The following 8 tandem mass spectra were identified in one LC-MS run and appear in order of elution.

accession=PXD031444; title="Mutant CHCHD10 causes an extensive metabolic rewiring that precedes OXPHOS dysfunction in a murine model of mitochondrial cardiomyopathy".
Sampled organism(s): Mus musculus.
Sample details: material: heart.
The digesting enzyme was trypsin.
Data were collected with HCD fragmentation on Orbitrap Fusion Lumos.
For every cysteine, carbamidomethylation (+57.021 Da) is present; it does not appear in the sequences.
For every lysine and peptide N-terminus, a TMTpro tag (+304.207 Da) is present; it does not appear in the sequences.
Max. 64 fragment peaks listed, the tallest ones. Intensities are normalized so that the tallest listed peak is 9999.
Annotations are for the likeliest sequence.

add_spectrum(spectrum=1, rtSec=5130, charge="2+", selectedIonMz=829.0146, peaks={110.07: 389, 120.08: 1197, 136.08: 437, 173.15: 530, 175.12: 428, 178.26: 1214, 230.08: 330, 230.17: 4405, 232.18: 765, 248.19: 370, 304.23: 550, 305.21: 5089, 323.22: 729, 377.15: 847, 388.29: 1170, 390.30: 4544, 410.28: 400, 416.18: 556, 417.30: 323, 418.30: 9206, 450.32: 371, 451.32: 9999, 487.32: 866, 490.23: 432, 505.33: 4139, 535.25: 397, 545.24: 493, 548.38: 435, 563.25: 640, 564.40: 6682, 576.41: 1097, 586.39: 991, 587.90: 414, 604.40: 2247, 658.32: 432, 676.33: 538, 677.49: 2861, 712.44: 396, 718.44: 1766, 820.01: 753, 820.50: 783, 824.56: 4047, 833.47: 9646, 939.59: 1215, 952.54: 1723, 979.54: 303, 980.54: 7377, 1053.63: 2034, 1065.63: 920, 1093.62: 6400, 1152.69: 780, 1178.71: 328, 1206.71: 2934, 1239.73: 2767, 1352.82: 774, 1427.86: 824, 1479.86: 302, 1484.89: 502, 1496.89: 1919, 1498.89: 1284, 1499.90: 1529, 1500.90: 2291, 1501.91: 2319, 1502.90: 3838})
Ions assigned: y1 at 451.32, y2 at 564.40, y3 at 677.49, y4 at 824.56, y5 at 939.59, y6 at 1053.63, y7 at 1152.69, y8 at 1239.73, b1 at 418.30, b2 at 505.33, b3 at 604.40, b4 at 718.44, b5 at 833.47, b6 at 980.54, b7 at 1093.62, b8 at 1206.71, b2-H2O at 487.32, b3-H2O at 586.39, a1 at 390.30, a3 at 576.41, a6 at 952.54, a7 at 1065.63, a8 at 1178.71, parent-H2O++ at 820.01, parent-NH3++ at 820.50, int. ND at 230.08, int. NDF at 377.15, int. SVND at 416.18, int. NDFI at 490.23, immonium F at 120.08, cleaved tag at 305.21
Top hit: ISVNDFIIK
Certainty: near certain
Other possibilities: n/a
Monoisotopic mass: 1656.0107 Da | Precursor mass error: +2.4 ppm | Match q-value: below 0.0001 | Measured neutral mass: 1656.015 Da

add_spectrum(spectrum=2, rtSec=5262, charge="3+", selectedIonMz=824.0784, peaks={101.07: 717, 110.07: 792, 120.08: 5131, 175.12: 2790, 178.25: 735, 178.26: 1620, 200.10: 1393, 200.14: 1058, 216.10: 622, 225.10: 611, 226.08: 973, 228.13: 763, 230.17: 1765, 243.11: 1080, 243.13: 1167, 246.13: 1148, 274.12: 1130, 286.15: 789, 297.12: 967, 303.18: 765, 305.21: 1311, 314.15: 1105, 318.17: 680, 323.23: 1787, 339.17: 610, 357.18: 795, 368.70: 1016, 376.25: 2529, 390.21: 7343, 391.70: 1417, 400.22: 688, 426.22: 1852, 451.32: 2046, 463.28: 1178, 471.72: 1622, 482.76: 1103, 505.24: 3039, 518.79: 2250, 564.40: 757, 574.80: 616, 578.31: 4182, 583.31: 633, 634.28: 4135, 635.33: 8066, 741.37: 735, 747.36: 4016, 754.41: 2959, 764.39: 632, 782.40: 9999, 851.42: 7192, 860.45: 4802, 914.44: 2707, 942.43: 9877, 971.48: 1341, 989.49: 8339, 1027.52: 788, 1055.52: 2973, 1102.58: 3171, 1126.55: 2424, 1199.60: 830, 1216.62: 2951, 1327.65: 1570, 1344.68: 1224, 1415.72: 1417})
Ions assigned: y1 at 175.12, y2 at 303.18, y3 at 390.21, y4 at 505.24, y5 at 634.28, y6 at 747.36, y7 at 860.45, y8 at 989.49, y9 at 1102.58, y10 at 1216.62, y11 at 1344.68, y12 at 1415.72, b1 at 376.25, b2 at 463.28, b3 at 578.31, b4 at 635.33, b5 at 782.40, b6 at 942.43, b7 at 1055.52, b8 at 1126.55, y2-NH3 at 286.15, y8-H2O at 971.48, y10-NH3 at 1199.60, y11-NH3 at 1327.65, b5-H2O at 764.39, a5 at 754.41, a6 at 914.44, a7 at 1027.52, int. AQ at 200.10, int. NI-CO at 200.14, int. SQ at 216.10, int. NI at 228.13, int. QN at 243.11, int. IE at 243.13, int. CI-CO at 246.13, int. CI at 274.12, int. AQN at 314.15, int. NIE-H2O at 339.17, int. NIE at 357.18, immonium Q at 101.07, immonium F at 120.08, cleaved tag at 305.21
Top hit: ASDGFCIAQNIELIEDSQR
Certainty: near certain
Other possibilities: n/a
Monoisotopic mass: 2469.2130 Da | Precursor mass error: +0.1 ppm | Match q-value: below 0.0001 | Measured neutral mass: 2469.213 Da

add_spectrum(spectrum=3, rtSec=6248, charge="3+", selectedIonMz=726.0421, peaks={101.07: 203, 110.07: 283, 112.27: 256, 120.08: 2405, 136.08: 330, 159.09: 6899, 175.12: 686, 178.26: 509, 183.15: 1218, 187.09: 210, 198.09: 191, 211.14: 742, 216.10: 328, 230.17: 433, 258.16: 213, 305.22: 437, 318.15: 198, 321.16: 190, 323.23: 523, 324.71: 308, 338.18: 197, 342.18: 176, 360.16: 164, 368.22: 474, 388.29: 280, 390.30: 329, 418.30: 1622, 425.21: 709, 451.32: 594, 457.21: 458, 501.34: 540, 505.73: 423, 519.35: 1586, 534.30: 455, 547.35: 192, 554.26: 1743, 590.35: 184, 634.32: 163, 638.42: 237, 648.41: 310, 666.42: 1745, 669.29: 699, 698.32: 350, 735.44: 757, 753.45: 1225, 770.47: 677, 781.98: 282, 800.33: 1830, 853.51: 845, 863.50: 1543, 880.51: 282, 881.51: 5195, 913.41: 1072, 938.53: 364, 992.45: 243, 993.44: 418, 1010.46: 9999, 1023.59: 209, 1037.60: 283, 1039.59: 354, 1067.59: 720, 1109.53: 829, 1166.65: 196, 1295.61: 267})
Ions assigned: y1 at 175.12, y2 at 338.18, y3 at 425.21, y4 at 554.26, y5 at 669.29, y6 at 800.33, y7 at 913.41, y7++ at 457.21, y8 at 1010.46, y8++ at 505.73, y9 at 1109.53, y10 at 1295.61, b1 at 418.30, b2 at 519.35, b3 at 666.42, b4 at 753.45, b5 at 881.51, b6 at 1067.59, b7 at 1166.65, y2-NH3 at 321.16, y8-H2O at 992.45, y8-NH3 at 993.44, b2-H2O at 501.34, b3-H2O at 648.41, b4-H2O at 735.44, b5-H2O at 863.50, a1 at 390.30, a3 at 638.42, a5 at 853.51, a6 at 1039.59, int. PL-CO at 183.15, int. SQ-H2O at 198.09, int. PL at 211.14, int. SQ at 216.10, int. PLM at 342.18, int. LMD at 360.16, immonium Q at 101.07, immonium F at 120.08, immonium Y at 136.08, immonium W at 159.09, cleaved tag at 305.22
Top hit: ITFSQWVPLMDESYR
Certainty: near certain
Other possibilities: n/a
Monoisotopic mass: 2175.0995 Da | Precursor mass error: +2.3 ppm | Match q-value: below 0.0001 | Measured neutral mass: 2175.104 Da

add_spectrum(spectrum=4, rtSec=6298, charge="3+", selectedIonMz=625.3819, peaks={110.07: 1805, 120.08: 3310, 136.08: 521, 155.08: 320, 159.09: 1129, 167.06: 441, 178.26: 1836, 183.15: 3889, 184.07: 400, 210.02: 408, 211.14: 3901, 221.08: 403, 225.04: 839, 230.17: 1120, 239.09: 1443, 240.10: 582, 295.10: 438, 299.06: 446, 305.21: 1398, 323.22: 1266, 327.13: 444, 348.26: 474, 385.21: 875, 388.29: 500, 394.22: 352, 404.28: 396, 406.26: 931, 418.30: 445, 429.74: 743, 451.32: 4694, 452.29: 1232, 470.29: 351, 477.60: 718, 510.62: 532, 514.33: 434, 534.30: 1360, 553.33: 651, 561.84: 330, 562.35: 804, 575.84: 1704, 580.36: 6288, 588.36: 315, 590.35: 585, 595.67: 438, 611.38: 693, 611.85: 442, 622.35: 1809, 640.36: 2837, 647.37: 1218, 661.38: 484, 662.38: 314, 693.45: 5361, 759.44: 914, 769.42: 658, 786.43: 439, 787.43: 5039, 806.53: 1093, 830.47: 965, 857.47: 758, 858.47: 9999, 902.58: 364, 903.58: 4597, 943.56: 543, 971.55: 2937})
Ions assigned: y1 at 451.32, y2 at 580.36, y3 at 693.45, y4 at 806.53, y5 at 903.58, y5++ at 452.29, b1 at 406.26, b2 at 553.33, b3 at 640.36, b4 at 787.43, b5 at 858.47, b6 at 971.55, y2-H2O at 562.35, b3-H2O at 622.35, b4-H2O at 769.42, a4 at 759.44, a5 at 830.47, a6 at 943.56, int. IP-CO at 183.15, int. IP at 211.14, immonium F at 120.08, cleaved tag at 305.21
Top hit: TFSFAIPLIEK
Certainty: near certain
Other possibilities: n/a
Monoisotopic mass: 1873.1210 Da | Precursor mass error: +1.5 ppm | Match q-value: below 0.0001 | Measured neutral mass: 1873.124 Da

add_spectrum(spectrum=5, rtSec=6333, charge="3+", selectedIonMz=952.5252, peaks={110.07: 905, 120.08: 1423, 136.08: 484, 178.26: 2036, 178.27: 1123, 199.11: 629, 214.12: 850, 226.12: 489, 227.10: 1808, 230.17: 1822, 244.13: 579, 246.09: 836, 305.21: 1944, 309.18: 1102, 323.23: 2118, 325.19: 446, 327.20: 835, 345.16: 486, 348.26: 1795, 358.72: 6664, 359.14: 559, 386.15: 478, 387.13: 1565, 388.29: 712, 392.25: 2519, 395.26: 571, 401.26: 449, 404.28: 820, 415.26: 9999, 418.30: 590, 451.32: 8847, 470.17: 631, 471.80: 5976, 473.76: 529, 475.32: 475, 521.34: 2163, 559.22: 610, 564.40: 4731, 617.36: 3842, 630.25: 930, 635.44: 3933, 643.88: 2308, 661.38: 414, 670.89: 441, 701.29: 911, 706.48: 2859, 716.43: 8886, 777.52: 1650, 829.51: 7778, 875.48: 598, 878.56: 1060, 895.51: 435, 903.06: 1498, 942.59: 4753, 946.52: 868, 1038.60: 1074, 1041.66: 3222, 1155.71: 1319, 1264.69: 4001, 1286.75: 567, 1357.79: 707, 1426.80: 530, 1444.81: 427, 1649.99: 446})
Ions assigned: y1 at 451.32, y2 at 564.40, y3 at 635.44, y4 at 706.48, y5 at 777.52, y6 at 878.56, y7 at 1038.60, y9 at 1264.69, b1 at 392.25, b3 at 617.36, b4 at 716.43, b5 at 829.51, b6 at 942.59, b7 at 1041.66, b8 at 1155.71, b9 at 1286.75, b10 at 1357.79, b11 at 1444.81, b11-H2O at 1426.80, parent-H2O+++ at 946.52, int. PE-CO at 199.11, int. VN at 214.12, int. PQ at 226.12, int. PE at 227.10, int. TAA at 244.13, int. NM at 246.09, int. PQV at 325.19, int. LVN at 327.20, int. VNM at 345.16, int. PEC at 387.13, int. PECTA at 559.22, int. PECTAA at 630.25, immonium F at 120.08, cleaved tag at 305.21
Top hit: SPQVILVNMASFPECTAAAIK
Certainty: near certain
Other possibilities: n/a
Monoisotopic mass: 2854.5582 Da | Precursor mass error: -1.6 ppm | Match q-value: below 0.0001 | Measured neutral mass: 2854.554 Da

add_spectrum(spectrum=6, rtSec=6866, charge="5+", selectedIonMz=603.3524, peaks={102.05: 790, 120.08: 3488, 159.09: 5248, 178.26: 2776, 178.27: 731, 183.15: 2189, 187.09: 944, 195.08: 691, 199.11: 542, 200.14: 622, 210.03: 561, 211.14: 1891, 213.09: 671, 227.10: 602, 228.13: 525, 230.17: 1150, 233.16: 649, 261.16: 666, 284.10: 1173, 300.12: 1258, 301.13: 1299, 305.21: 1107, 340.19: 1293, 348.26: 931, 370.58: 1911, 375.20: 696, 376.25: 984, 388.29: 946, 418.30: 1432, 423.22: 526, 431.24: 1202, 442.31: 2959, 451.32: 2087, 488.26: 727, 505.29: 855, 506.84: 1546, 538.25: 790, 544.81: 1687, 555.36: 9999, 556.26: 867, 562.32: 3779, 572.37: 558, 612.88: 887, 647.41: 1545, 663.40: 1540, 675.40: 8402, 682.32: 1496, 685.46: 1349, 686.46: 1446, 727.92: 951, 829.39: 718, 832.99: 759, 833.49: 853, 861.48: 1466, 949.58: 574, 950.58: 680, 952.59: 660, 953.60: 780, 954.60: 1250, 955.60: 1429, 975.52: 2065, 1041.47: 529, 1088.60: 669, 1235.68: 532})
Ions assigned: y1 at 451.32, y2++ at 442.31, y3++ at 506.84, y4++ at 555.36, y4+++ at 370.58, y5++ at 612.88, y6++ at 663.40, y7++ at 727.92, y9++ at 832.99, b1 at 376.25, b2 at 505.29, b3 at 562.32, b4 at 675.40, b5 at 861.48, b6 at 975.52, b7 at 1088.60, b8 at 1235.68, a1 at 348.26, a4 at 647.41, int. LP-CO at 183.15, int. PE-CO at 199.11, int. NL-CO at 200.14, int. LP at 211.14, int. DP at 213.09, int. PE at 227.10, int. NL at 228.13, int. LF-CO at 233.16, int. LF at 261.16, int. WN at 301.13, int. PLE at 340.19, int. NLF at 375.20, int. PLETD at 556.26, immonium E at 102.05, immonium F at 120.08, immonium W at 159.09, cleaved tag at 305.21, y9++ M+1 at 833.49
Top hit: AEGLWNLFLPLETDPEKK
Certainty: near certain
Other possibilities: n/a
Monoisotopic mass: 3011.7153 Da | Precursor mass error: +3.4 ppm | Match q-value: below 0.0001 | Measured neutral mass: 3011.726 Da

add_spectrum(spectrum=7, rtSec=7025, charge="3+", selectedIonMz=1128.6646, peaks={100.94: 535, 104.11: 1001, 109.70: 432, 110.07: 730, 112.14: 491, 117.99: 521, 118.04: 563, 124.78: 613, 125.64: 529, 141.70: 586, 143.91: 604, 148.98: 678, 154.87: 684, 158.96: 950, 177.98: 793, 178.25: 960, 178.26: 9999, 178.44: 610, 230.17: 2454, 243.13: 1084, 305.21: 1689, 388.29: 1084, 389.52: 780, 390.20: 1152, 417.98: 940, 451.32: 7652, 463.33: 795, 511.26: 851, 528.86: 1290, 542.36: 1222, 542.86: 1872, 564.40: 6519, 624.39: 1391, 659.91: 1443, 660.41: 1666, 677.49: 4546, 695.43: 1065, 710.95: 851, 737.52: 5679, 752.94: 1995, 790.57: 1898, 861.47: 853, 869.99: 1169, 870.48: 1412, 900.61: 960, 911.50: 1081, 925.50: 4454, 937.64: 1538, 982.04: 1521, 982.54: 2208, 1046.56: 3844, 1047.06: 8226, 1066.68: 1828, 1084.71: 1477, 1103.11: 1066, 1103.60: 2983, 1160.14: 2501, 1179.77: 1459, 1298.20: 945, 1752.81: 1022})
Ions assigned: y1 at 451.32, y2 at 564.40, y3 at 677.49, y4 at 790.57, y5 at 937.64, y6 at 1066.68, y7 at 1179.77, b1 at 737.52, b4 at 1084.71, b4++ at 542.86, b5++ at 624.39, b6++ at 659.91, b7++ at 695.43, b8++ at 752.94, b10++ at 861.47, b11++ at 925.50, b12++ at 982.04, b13++ at 1046.56, b14++ at 1103.11, int. LE at 243.13, int. LEF at 390.20, immonium H at 110.07, cleaved tag at 305.21, b6++ M+1 at 660.41, b12++ M+1 at 982.54, b13++ M+1 at 1047.06
Top hit: KPLHYAADCGQLEILEFLLLK
Certainty: near certain
Other possibilities: n/a
Monoisotopic mass: 3382.9508 Da | Precursor mass error: +6.2 ppm | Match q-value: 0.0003 | Measured neutral mass: 3382.972 Da

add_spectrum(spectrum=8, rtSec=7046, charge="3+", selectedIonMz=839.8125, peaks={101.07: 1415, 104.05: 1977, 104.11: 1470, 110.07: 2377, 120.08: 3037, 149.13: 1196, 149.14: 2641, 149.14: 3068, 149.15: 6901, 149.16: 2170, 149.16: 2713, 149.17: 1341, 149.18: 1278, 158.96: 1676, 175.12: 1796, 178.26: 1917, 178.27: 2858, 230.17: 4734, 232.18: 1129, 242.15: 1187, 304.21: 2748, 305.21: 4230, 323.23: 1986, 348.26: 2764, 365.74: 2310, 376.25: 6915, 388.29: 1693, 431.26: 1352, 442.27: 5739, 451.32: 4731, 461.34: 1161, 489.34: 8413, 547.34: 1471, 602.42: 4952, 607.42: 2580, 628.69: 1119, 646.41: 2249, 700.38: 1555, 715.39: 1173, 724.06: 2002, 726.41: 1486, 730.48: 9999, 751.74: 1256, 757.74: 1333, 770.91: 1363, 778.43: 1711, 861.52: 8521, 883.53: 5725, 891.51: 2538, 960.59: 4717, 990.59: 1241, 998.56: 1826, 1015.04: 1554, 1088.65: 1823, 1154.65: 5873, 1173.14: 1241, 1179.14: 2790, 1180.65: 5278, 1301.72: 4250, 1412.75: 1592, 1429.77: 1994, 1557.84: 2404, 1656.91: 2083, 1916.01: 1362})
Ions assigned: y1 at 175.12, y2 at 607.42, y2++ at 304.21, y4 at 883.53, y4++ at 442.27, y5 at 998.56, y7 at 1154.65, y8 at 1301.72, y9 at 1429.77, y9++ at 715.39, y10 at 1557.84, y11 at 1656.91, y13 at 1916.01, y14++ at 1015.04, b1 at 376.25, b2 at 489.34, b3 at 602.42, b4 at 730.48, b5 at 861.52, b6 at 960.59, b7 at 1088.65, y9-NH3 at 1412.75, y10-NH3++ at 770.91, a1 at 348.26, a2 at 461.34, int. LQ at 242.15, immonium Q at 101.07, immonium M at 104.05, immonium F at 120.08, cleaved tag at 305.21
Top hit: ALLQMVQQFGVDFEKR
Certainty: near certain
Other possibilities: n/a
Monoisotopic mass: 2516.4070 Da | Precursor mass error: +3.4 ppm | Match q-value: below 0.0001 | Measured neutral mass: 2516.416 Da